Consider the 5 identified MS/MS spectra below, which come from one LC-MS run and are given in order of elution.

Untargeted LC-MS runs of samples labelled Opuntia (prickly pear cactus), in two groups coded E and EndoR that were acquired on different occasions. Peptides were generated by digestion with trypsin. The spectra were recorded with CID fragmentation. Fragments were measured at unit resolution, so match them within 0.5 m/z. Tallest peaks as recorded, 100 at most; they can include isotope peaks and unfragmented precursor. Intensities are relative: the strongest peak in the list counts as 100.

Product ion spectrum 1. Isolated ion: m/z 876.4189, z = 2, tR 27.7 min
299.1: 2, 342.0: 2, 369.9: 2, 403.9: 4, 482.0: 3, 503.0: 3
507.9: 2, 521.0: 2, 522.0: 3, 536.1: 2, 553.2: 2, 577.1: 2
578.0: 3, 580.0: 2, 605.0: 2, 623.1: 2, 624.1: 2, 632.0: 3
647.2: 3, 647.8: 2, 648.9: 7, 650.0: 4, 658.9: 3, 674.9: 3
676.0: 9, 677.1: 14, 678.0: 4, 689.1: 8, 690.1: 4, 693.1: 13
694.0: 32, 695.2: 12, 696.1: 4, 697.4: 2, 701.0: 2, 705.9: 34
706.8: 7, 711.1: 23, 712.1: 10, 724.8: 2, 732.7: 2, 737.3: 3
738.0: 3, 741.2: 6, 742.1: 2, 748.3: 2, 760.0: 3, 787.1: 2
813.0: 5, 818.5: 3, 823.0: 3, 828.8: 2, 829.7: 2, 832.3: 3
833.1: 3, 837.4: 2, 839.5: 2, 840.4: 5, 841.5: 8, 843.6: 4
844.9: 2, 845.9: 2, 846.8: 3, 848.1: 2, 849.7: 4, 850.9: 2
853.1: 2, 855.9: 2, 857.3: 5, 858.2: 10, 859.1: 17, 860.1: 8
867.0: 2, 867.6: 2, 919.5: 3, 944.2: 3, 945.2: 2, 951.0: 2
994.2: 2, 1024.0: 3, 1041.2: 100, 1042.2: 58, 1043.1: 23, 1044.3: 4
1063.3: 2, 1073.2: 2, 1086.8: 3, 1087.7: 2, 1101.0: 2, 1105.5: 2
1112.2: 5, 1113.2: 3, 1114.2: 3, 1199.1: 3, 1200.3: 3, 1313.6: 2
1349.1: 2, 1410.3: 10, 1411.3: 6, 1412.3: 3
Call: VGNAPNSAPPSAGEVGGDR
How sure: 0.99
Competing matches: none
Labelled peaks:
- 342.0: b(4)
- 403.9: y(4)
- 503.0: y(5)
- 632.0: y(6)
- 689.1: y(7)
- 690.1: y(7) isotope
- 693.1: b(8)-H2O
- 694.0: b(8)-NH3
- 695.2: b(8)-NH3 isotope
- 705.9: y(15)++
- 711.1: b(8)
- 712.1: b(8) isotope
- 760.0: y(8)
- 944.2: y(10)
- 945.2: y(10) isotope
- 1041.2: y(11)
- 1042.2: y(11) isotope
- 1063.3: b(12)
- 1112.2: y(12)
- 1113.2: y(12) isotope
- 1410.3: y(15)
- 1411.3: y(15) isotope

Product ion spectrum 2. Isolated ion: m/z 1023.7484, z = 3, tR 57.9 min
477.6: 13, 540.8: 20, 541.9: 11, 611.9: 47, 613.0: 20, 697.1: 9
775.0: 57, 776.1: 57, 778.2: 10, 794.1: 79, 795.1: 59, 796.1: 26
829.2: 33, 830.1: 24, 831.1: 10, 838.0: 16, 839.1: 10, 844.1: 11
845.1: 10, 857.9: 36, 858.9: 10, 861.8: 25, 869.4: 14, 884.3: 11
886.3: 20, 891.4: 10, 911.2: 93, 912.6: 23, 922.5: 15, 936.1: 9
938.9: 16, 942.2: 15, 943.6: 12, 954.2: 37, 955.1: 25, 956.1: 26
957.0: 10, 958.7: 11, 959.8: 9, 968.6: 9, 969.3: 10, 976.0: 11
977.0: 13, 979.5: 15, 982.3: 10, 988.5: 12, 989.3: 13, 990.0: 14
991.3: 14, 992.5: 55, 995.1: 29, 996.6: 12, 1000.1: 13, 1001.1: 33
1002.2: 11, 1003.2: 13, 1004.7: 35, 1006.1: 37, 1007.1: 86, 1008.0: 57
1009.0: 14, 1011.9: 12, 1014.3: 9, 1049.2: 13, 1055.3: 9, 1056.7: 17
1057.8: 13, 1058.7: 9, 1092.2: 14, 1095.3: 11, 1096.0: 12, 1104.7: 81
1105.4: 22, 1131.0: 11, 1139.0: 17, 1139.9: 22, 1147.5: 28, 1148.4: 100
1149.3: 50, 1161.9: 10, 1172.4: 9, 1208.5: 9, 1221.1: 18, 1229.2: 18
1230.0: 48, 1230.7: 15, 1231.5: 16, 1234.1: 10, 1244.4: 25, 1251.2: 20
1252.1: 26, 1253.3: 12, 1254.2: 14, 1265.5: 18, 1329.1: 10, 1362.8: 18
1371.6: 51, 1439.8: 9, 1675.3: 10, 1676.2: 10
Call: (pyro)-QGC(cam)PDAYSYPQDDQTSTFAC(cam)PSGTNYR
How sure: 0.90
Competing matches: none
Labelled peaks:
- 477.6: y(8)++
- 540.8: b(5)
- 611.9: b(6)
- 613.0: b(6) isotope
- 697.1: y(6)
- 775.0: b(7)
- 794.1: y(7)
- 954.2: y(8)
- 955.1: y(8) isotope
- 1104.7: y(19)++
- 1148.4: y(20)++
- 1172.4: y(10)
- 1229.2: y(21)++

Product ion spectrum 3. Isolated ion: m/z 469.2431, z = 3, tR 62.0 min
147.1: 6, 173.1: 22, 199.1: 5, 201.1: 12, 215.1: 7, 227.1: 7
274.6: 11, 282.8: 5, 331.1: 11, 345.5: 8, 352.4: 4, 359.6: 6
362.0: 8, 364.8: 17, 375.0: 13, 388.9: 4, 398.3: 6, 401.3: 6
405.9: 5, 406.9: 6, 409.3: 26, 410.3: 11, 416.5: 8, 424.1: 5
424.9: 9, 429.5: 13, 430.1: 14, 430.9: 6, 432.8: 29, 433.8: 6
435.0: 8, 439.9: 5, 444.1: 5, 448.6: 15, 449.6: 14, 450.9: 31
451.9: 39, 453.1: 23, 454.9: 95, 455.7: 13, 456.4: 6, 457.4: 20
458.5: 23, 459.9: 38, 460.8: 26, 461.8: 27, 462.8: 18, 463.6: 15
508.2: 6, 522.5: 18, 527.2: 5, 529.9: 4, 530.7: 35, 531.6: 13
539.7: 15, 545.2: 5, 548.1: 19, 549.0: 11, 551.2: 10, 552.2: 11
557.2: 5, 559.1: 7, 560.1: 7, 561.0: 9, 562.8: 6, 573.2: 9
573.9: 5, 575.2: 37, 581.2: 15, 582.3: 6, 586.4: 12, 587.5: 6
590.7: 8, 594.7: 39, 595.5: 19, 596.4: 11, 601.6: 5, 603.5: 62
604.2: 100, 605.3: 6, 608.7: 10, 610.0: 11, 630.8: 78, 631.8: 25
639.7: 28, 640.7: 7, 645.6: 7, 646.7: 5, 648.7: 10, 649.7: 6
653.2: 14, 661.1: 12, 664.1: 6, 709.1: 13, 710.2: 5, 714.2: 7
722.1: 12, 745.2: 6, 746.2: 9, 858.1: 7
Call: SVQMEGLLWGASK
How sure: 0.90
Competing matches: none
Labelled peaks:
- 331.1: y(6)++
- 362.0: y(4)
- 548.1: y(5)
- 551.2: b(10)++
- 575.2: b(5)
- 630.8: b(12)++
- 661.1: y(6)
- 745.2: b(7)

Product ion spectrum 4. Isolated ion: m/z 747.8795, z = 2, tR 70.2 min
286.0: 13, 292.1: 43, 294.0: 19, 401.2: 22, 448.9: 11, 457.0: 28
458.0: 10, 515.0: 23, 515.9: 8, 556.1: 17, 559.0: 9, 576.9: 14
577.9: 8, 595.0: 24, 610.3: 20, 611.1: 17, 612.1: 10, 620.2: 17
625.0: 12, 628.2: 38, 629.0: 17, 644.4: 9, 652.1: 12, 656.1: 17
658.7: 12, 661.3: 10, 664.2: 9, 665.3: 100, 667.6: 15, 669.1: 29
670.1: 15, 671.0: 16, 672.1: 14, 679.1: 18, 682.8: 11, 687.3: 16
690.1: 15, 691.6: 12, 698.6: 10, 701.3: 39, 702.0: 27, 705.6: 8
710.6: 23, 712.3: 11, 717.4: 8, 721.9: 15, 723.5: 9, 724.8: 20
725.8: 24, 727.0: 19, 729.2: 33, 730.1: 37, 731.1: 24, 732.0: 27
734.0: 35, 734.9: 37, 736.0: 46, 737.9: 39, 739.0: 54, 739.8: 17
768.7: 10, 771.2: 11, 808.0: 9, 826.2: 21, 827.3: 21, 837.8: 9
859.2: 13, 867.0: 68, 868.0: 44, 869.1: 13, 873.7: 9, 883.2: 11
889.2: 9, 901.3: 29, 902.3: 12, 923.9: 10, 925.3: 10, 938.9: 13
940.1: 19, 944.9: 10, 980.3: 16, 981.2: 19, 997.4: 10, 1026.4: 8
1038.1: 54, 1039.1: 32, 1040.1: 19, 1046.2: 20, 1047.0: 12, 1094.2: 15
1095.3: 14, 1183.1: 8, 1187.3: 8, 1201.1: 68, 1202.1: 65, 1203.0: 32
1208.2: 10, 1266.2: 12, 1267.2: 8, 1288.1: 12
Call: STVINLPTPTYTMG
How sure: 0.90
Competing matches: none
Labelled peaks:
- 401.2: b(4)
- 515.0: b(5)
- 515.9: b(5) isotope
- 610.3: b(6)-H2O
- 628.2: b(6)
- 629.0: b(6) isotope
- 669.1: y(6)
- 670.1: y(6) isotope
- 739.0: precursor-H2O++
- 826.2: b(8)
- 867.0: y(8)
- 868.0: y(8) isotope
- 980.3: y(9)
- 1094.2: y(10)

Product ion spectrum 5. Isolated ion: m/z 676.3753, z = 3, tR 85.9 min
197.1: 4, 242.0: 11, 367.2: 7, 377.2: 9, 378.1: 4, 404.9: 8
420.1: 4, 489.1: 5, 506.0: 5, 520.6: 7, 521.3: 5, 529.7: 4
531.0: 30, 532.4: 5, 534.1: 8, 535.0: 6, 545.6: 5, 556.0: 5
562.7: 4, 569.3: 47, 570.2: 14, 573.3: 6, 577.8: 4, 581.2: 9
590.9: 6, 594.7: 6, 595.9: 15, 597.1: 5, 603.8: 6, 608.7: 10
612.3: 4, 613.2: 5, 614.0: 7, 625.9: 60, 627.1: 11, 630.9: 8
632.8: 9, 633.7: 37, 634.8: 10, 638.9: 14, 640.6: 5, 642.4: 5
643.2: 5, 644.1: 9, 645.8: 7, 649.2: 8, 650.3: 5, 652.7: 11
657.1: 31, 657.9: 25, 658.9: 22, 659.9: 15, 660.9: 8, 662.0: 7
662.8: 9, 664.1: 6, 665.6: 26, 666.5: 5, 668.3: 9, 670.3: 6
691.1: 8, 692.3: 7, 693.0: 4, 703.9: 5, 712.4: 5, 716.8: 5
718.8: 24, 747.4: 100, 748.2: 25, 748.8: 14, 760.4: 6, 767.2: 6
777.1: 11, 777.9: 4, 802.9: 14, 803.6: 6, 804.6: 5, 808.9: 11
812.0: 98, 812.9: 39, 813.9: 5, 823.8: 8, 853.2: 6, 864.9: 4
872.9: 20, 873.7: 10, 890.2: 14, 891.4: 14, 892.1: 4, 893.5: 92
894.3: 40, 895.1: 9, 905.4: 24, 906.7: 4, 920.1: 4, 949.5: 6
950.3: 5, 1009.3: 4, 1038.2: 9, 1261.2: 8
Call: AGLYEGWLPHLFVGNLLK
How sure: 0.99
Competing matches: none
Labelled peaks:
- 242.0: b(3) or y(2)-H2O
- 377.2: a(4)
- 562.7: b(10)++
- 569.3: y(10)++
- 573.3: b(6)-H2O
- 625.9: y(11)++
- 633.7: y(16)+++
- 693.0: b(12)++
- 718.8: y(12)++
- 747.4: y(13)++
- 812.0: y(14)++
- 893.5: y(15)++